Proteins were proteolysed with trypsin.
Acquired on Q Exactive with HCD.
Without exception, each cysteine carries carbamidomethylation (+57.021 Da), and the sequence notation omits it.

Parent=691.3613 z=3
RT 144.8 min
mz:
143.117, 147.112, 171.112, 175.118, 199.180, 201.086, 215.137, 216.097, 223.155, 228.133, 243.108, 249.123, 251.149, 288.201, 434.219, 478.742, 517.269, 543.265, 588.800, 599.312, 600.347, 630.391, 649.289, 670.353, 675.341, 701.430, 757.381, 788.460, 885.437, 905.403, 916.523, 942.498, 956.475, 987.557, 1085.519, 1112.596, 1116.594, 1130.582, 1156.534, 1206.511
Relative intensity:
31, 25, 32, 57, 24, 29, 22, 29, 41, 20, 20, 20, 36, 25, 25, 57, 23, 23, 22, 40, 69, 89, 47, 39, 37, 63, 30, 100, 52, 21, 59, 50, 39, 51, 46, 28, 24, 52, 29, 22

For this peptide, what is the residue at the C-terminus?
The residue is arginine (R).

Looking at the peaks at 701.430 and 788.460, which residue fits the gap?
Observed 87.030, residue mass 87.032, matched to serine (S).

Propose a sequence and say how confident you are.
REALEASQAEAQSAGTALLR
Certainty: 0.99

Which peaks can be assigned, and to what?
175.118: y1
288.201: y2
630.391: y6
701.430: y7
788.460: y8
916.523: y9
987.557: y10
1116.594: y11
599.312: b5
670.353: b6
757.381: b7
885.437: b8
956.475: b9
478.742: b9^2
1085.519: b10
543.265: b10^2
434.219: b8-H2O^2
201.086: EA internal
216.097: SQ internal

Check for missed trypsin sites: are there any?
Missed cleavages: 1; C-terminal to R1.

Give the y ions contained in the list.
y1, y2, y6, y7, y8, y9, y10 and y11.

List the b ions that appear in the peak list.
b5, b6, b7, b8, b9 and b10.

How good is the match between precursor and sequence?
The error is -1.8 ppm, given a calculated m/z of 691.3625.